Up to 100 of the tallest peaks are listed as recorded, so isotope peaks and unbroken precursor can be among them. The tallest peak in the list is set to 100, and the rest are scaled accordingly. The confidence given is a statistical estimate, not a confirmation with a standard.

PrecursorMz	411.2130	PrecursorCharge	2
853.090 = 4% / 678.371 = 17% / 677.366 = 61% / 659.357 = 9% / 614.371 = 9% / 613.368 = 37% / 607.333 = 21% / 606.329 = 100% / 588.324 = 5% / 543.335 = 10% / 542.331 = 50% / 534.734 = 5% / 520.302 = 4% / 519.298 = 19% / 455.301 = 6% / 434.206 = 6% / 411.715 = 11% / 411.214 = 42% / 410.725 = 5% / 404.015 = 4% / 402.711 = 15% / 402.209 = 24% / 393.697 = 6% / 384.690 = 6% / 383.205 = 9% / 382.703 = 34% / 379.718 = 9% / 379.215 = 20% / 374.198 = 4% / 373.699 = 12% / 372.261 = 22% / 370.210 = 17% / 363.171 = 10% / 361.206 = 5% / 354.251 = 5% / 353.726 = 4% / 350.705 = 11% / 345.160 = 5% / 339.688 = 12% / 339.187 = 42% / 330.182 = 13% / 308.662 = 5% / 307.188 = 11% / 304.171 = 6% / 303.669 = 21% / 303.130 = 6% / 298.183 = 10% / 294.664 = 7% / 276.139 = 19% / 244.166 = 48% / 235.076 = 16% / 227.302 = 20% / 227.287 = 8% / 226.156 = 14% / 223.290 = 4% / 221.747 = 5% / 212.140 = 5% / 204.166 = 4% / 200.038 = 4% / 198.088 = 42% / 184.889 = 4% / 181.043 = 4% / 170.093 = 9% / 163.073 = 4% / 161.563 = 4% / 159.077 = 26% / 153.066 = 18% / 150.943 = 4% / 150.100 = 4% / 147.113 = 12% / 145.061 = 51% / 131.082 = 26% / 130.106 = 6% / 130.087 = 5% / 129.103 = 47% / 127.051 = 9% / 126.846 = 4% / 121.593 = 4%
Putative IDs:
1) GSASM(+15.99)KPK	99%
Modified residues: oxidation on M5; Elemental formula: C33H60N10O12S; Theoretical neutral mass: 820.4113 Da; Precursor error: +0.2 ppm; Bonds covered: 7 of 7; Neutral mass: 820.411 Da; Cleavage: one end was not made by the enzyme; Residues the ladder does not order: none
Fragment ions: 127.051 is b2-H2O, 129.103 is y1-H2O, 130.087 is y1-NH3, 130.106 is y1-H2O+i, 131.082 is int SA-CO, 145.061 is b2, 147.113 is y1, 159.077 is int SA, 198.088 is b3-H2O, 226.156 is y2-H2O, 235.076 is int SM(+15.99), 244.166 is y2, 276.139 is int M(+15.99)K, 294.664 is y5-H2O²⁺, 303.130 is b4, 303.669 is y5²⁺, 304.171 is y5²⁺+i, 307.188 is y6-CH4SO²⁺, 330.182 is y6-H2O²⁺, 339.187 is y6²⁺, 339.688 is y6²⁺+i, 345.160 is int SM(+15.99)K-H2O, 350.705 is y7-CH4SO²⁺, 354.251 is y3-H2O, 363.171 is int SM(+15.99)K, 372.261 is y3, 373.699 is y7-H2O²⁺, 374.198 is y7-H2O²⁺+i, 379.215 is prec-CH4SO²⁺, 379.718 is prec-CH4SO²⁺+i, 382.703 is y7²⁺, 383.205 is y7²⁺+i, 402.209 is prec-H2O²⁺, 402.711 is prec-H2O²⁺+i, 411.214 is prec²⁺, 411.715 is prec²⁺+i, 434.206 is int ASM(+15.99)K, 455.301 is y4-CH4SO, 519.298 is y4, 520.302 is y4+i, 542.331 is y5-CH4SO, 543.335 is y5-CH4SO+i, 588.324 is y5-H2O, 606.329 is y5, 607.333 is y5+i, 613.368 is y6-CH4SO, 614.371 is y6-CH4SO+i, 659.357 is y6-H2O, 677.366 is y6, 678.371 is y6+i

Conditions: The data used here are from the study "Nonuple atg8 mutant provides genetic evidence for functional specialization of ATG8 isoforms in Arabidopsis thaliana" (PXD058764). Organism of origin: Arabidopsis thaliana. Sample details: strain: Col-0; material: seedlings, 7-day-old; extract: streptavidin pull-down of biotinylated proteins, on-bead trypsin digest. Digested with trypsin. Acquisition details: instrument Orbitrap Exploris 480, fragmentation HCD.